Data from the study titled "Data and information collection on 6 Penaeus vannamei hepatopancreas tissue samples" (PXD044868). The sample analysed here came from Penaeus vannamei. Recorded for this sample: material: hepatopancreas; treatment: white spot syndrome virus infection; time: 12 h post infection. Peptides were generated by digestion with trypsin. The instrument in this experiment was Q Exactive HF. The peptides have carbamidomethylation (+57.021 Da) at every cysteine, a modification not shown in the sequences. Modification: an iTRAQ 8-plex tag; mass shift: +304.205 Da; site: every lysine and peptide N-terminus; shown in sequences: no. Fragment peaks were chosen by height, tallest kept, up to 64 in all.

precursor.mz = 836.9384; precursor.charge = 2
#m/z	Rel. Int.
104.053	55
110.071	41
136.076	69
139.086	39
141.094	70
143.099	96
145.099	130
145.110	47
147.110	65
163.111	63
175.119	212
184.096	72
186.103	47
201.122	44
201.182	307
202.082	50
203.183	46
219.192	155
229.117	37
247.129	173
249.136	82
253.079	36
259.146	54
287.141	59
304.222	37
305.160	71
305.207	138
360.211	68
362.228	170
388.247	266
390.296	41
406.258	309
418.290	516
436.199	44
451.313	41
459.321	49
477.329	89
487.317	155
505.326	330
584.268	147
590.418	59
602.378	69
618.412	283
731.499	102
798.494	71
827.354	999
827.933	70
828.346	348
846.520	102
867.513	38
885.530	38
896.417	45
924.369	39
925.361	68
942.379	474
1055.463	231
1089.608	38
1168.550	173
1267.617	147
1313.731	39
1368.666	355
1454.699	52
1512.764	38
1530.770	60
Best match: TVIIN[Deamidated]GGEMMFR
Match confidence: 99%
Chemical formula: C66[13C]7H121N18[15N]O21S2
Precursor error: -0.5 ppm
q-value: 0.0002
Protein's organism: Penaeus vannamei
Observed mass: 1671.862 Da
Order not shown by the fragments: G6-E8, M9-F11
Assignments:
* 104.053 = Imm-M
* 175.119 = y1
* 201.122 = internal-IN[Deamidated]-CO
* 229.117 = internal-IN[Deamidated]
* 305.160 = y2-NH3
* 406.258 = b1
* 436.199 = y3-NH3
* 477.329 = a2
* 487.317 = b2-H2O
* 505.326 = b2
* 584.268 = y4
* 590.418 = a3
* 618.412 = b3
* 731.499 = b4
* 827.354 = y7
* 827.933 = parent-H2O++
* 846.520 = b5
* 885.530 = b6-H2O
* 924.369 = y8-H2O
* 925.361 = y8-NH3
* 942.379 = y8
* 1055.463 = y9
* 1089.608 = b8
* 1168.550 = y10
* 1267.617 = y11